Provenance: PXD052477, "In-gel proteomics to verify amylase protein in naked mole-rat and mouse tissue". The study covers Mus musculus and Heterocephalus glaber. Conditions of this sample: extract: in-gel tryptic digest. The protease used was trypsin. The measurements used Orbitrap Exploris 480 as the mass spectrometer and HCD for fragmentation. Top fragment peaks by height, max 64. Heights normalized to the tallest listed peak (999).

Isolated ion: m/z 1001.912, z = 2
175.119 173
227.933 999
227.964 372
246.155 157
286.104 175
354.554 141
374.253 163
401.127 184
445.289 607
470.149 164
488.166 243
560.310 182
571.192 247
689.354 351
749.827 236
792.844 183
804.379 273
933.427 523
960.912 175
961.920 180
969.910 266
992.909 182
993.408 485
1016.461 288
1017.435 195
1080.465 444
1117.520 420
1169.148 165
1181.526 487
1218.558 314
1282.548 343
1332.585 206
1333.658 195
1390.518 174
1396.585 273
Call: ESSDSTNTTM[Oxidation]EDEDAKAR
Confidence: 99%
Lower-ranked matches: none found
Modified residues: oxidation on M10 | Formula: C75H123N23O39S | Calculated mass: 2001.8069 Da | Backbone bonds with an ion: 13 of 17 | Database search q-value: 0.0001 | From protein: calcium/calmodulin-dependent protein kinase (CAMK2B, A0A0P6JUM5) | Position in protein: 393-410 | Observed mass: 2001.809 Da | Residues the ladder does not order: E1-D4, S5-T6
Assignments: 175.119 y1; 246.155 y2; 286.104 b3-H2O; 374.253 y3; 401.127 b4-H2O; 445.289 y4; 488.166 b5-H2O; 560.310 y5; 689.354 y6; 792.844 y14(2+); 804.379 y7; 933.427 y8; 969.910 precursor-CH4SO(2+); 992.909 precursor-H2O(2+); 993.408 precursor-NH3(2+); 1016.461 y9-CH4SO; 1080.465 y9; 1181.526 y10; 1218.558 y11-CH4SO; 1282.548 y11; 1396.585 y12